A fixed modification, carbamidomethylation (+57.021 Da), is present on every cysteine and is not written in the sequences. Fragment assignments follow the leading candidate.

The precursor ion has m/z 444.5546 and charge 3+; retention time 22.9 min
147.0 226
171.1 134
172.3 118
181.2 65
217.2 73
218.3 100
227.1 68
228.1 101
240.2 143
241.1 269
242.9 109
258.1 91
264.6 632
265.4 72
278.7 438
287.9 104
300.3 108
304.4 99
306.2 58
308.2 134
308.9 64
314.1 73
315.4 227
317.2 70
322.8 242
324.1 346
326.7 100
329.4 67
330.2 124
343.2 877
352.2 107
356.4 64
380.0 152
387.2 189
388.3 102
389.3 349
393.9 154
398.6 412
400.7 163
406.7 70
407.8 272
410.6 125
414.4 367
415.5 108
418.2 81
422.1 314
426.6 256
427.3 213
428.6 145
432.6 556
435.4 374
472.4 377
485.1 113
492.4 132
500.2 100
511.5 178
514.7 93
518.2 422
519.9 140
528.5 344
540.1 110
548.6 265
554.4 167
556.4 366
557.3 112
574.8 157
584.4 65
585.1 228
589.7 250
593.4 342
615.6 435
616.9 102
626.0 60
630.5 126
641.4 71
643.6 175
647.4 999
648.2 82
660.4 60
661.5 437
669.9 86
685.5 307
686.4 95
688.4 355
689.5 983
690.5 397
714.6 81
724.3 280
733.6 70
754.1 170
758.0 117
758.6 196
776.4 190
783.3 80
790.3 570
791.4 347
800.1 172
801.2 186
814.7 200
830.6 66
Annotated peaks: 389.3 = y3 +LEK, 518.2 = y4 +E, 647.4 = y5 +E, 324.1 = y5++, 776.4 = y6 +E, 585.1 = y10++, 556.4 = b5, 278.7 = b5++, 685.5 = b6 +E, 343.2 = b6++, 407.8 = b7++ +E, 472.4 = b8++ +E, 593.4 = b10++ +LE, 584.4 = b10-H2O++, 557.3 = b5 M+1, 686.4 = b6 M+1
Leading candidate: YHAALEEELEK [99%]
PTMs: none | Elemental formula: C59H90N14O21 | Theoretical neutral mass: 1330.6405 Da | Precursor error: +1.1 ppm | Cleavages seen: 6 of 10 | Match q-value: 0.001 | Protein: ABC transporter substrate-binding protein (FXB42_10660, A0A5D0WLT4) | Protein positions: 160-170 | Species: Acetobacterium wieringae | Precursor neutral mass: 1330.642 Da

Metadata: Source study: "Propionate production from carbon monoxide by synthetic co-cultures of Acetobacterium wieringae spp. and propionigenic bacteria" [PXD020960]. Species in the dataset: Acetobacterium wieringae and Anaerotignum neopropionicum DSM 3847. Digested with trypsin. Recorded with CID fragmentation (instrument: LTQ Orbitrap). The fragment scans are low resolution (about ±0.5 m/z).